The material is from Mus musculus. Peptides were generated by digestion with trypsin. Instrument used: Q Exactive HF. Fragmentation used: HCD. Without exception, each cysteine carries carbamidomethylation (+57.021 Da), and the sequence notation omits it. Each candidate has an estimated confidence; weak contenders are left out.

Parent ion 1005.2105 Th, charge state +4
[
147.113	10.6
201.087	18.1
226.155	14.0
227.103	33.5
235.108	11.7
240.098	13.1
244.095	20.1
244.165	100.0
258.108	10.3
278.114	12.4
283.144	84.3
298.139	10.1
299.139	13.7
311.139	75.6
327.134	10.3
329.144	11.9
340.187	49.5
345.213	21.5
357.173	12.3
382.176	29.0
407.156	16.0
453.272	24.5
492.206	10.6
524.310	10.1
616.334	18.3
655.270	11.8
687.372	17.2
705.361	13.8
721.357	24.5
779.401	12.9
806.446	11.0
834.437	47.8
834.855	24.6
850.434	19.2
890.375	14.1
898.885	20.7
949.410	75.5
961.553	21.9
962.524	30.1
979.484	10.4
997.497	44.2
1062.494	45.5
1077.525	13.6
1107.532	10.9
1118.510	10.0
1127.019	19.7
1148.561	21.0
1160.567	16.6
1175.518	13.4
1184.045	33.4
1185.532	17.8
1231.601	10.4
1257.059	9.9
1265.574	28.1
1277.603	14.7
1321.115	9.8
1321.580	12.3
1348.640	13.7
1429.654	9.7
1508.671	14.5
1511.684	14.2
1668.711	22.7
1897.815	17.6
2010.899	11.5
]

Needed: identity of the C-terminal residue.
K, that is, lysine.

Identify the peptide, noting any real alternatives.
1) FYAPELLYYAEQYNEILTQCCAEADKESCLTPK [almost certain, 99%]

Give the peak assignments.
y1 147.11
internal-AE 201.09
y2-H2O 226.16
internal-PE 227.10
internal-YA 235.11
internal-EQ-H2O 240.10
internal-NE 244.10
y2 244.17
internal-EQ 258.11
internal-YN 278.11
a2 283.14
internal-APE 298.14
internal-YY-CO 299.14
b2 311.14
internal-YY 327.13
internal-AEQ 329.14
internal-PEL 340.19
y3 345.21
b3 382.18
internal-YNE 407.16
internal-PELL 453.27
internal-YAEQ 492.21
internal-PELLY 616.33
y6 705.36
b6 721.36
internal-PELLYY 779.40
a7 806.45
b7 834.44
y14^2+ 834.86
y15-NH3^2+ 890.38
y15^2+ 898.89
y16^2+ 949.41
b8-H2O 979.48
b8 997.50
y18^2+ 1062.49
y9 1077.53
y19-NH3^2+ 1118.51
y19^2+ 1127.02
y10 1148.56
b9 1160.57
y20-NH3^2+ 1175.52
y20^2+ 1184.05
b10 1231.60
y21-NH3^2+ 1257.06
y21^2+ 1265.57
y11 1277.60
y12 1348.64
y13 1508.67
y14 1668.71
y16 1897.82
y17 2010.90

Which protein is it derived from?
Albumin (Alb, P07724), residues 173 to 205.

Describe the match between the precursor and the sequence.
The m/z calculates to 1005.2112, so the error is -0.7 ppm.

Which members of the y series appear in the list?
y1, y2, y3, y6, y9, y10, y11, y12, y13, y14, y15, y16, y17, y18, y19, y20 and y21.